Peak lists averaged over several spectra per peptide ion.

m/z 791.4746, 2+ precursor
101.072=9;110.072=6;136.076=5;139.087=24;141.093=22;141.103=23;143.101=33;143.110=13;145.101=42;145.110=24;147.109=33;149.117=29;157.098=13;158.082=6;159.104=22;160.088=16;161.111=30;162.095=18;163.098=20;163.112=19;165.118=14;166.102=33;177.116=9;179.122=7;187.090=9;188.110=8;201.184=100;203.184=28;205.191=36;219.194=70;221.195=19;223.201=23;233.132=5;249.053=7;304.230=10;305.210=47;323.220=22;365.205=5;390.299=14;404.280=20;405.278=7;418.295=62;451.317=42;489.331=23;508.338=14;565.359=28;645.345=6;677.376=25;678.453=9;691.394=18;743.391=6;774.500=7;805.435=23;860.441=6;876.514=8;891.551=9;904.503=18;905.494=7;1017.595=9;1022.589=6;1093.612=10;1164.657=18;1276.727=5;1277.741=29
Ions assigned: b(1) 418.295, intact tag 305.210, y(1) 451.317, y(3) 565.359, b(5) 805.435, b(2) 489.331, b(6) 904.503, b(4) 691.394, y(9) 1164.657, y(2) 508.338, a(1) 390.299, y(8) 1093.612, b(7) 1017.595, y(6) 891.551, y(4) 678.453, a(6) 876.514, b(6) isotope 905.494
Possible peptides:
  (itraq8)-IASDNVLGGK(itraq8) | 99%
Protein: Ribose import binding protein RbsB (rbsB, P02925)
Species: Escherichia coli
Order not shown by the fragments: S3-D4

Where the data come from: The sample was sourced from Escherichia coli. The method of fragmentation was HCD.